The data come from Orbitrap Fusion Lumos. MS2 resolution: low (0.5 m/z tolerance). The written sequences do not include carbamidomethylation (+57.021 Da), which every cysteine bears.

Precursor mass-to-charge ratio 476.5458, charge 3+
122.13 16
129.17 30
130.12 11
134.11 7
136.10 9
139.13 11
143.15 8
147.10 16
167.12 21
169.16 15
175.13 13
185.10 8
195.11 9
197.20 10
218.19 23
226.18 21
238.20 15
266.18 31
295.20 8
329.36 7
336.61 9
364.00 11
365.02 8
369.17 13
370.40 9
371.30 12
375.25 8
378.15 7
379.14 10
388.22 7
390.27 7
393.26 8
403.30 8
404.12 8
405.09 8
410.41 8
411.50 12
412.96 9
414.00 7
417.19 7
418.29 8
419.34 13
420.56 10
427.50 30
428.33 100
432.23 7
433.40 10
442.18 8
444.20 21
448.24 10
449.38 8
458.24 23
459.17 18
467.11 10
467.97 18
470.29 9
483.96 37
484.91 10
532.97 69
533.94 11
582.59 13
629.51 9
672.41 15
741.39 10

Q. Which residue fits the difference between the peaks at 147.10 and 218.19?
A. With a residue mass of 71.04, alanine (A) matches the gap of 71.09.

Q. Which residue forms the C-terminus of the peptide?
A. K (lysine).

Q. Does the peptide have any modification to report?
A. The answer is yes: phosphorylation on S1 and phosphorylation on S6.

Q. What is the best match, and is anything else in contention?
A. S[+79.9663]PVPKS[+79.9663]PVEEAK - 99%

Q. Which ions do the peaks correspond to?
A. 129.17 y1-H2O; 147.10 y1; 167.12 b2-H3PO4; 218.19 y2; 266.18 b3-H3PO4; 295.20 b5(2+); 378.15 b7-H3PO4(2+); 427.50 b7(2+); 444.20 parent-H3PO4(3+); 458.24 y4-H2O; 483.96 y9-H3PO4(2+) or y8(2+); 532.97 y9(2+); 582.59 y10(2+); 672.41 y6; 741.39 y7-H3PO4

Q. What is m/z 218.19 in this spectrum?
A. For m/z 218.19, the assignment is y2: the last 2 residues (AK), charge 1+.

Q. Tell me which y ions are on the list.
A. y1, y2, y6, y9 and y10.

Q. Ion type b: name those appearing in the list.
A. b5 and b7.

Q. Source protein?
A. Neurofilament medium polypeptide (NEFM, P07197), residues 680 to 691.